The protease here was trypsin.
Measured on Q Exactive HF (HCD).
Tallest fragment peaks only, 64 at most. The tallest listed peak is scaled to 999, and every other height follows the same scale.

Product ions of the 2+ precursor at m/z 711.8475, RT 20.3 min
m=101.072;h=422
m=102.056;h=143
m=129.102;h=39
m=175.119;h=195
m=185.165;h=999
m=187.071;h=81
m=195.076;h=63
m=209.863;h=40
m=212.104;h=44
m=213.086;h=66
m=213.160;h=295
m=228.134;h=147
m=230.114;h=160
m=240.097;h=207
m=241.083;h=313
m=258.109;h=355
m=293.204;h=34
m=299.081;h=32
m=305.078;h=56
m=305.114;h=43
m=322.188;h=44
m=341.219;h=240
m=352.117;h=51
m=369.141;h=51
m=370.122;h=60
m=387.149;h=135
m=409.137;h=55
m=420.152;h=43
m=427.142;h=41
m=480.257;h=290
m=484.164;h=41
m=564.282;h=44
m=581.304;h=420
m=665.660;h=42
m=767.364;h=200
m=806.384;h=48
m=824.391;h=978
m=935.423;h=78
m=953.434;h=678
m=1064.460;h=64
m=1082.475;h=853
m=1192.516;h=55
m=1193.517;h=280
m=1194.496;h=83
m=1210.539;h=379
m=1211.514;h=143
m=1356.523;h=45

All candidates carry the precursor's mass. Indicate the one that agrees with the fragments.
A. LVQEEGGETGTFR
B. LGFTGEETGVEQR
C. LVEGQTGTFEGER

A
Count the b and y ions that match: 11 for A, 1 for B and 3 for C.

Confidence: 99%
Matched peaks: immonium Q at 101.072, immonium E at 102.056, y1 at 175.119, a2 at 185.165, int. EG at 187.071, b2 at 213.160, int. VQ at 228.134, int. QE-CO at 230.114, int. QE-H2O at 240.097, int. QE at 258.109, y2 at 322.188, b3 at 341.219, int. QEE-H2O at 369.141, int. QEE at 387.149, y4 at 480.257, y5-NH3 at 564.282, y5 at 581.304, y7 at 767.364, y8-H2O at 806.384, y8 at 824.391, y9-H2O at 935.423, y9 at 953.434, y10-H2O at 1064.460, y10 at 1082.475, y11-H2O at 1192.516, y11-NH3 at 1193.517, y11 at 1210.539